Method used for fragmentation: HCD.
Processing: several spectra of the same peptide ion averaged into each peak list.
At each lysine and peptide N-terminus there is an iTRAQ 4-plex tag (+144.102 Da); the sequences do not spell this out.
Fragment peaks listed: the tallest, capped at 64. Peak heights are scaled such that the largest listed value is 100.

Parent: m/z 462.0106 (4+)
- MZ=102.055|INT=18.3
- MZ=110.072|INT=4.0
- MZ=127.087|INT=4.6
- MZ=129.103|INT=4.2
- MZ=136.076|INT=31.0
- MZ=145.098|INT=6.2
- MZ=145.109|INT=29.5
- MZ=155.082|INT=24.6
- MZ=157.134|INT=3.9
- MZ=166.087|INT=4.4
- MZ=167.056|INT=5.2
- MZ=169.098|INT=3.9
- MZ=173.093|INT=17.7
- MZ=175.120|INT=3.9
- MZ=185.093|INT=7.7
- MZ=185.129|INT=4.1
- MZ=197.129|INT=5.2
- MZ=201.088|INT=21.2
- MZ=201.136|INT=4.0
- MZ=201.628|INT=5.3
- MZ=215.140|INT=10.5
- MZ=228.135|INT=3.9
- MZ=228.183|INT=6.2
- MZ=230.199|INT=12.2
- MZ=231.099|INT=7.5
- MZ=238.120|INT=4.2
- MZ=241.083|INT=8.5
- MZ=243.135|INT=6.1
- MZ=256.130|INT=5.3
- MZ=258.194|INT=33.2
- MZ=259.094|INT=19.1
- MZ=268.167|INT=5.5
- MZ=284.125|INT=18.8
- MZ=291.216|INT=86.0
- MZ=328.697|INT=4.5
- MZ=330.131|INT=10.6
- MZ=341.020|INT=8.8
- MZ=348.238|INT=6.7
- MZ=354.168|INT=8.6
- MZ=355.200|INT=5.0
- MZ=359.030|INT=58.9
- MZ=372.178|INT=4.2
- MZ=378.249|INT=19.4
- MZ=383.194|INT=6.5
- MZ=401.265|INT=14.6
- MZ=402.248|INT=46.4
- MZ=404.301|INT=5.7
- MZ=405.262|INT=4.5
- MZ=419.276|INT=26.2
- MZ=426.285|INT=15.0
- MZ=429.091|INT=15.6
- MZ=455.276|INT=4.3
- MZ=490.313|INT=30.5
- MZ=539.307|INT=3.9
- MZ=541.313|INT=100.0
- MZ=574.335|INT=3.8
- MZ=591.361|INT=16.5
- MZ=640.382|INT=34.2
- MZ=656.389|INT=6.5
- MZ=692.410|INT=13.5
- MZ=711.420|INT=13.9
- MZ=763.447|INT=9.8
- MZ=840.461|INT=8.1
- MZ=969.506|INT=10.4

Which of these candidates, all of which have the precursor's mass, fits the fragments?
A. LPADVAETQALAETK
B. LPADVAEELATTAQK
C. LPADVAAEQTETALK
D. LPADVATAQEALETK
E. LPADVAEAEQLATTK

B, which is LPADVAEELATTAQK. How many b and y ions match? 7 for A, 13 for B, 7 for C, 6 for D and 7 for E.

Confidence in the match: confident, 99%
Peak annotations:
102.06	E immonium
145.10	AT-CO internal
145.11	whole tag
155.08	AT-H2O internal
157.13	LA-CO internal
169.10	PA internal
173.09	AT internal
185.13	LA internal
201.09	AE internal
201.63	y2-NH3(2+)
215.14	EL-CO internal
230.20	a1
231.10	EE-CO internal
241.08	EE-H2O internal
243.14	EL internal
258.19	b1
259.09	EE internal
284.13	PAD internal
291.22	y1
330.13	AEE internal
354.17	EEL-H2O internal
372.18	EEL internal
383.19	PADV internal
401.27	y2-H2O
402.25	y2-NH3
419.28	y2
426.29	b3
490.31	y3
541.31	b4
574.34	y4-NH3
591.36	y4
640.38	b5
692.41	y5
711.42	b6
763.45	y6
840.46	b7
969.51	b8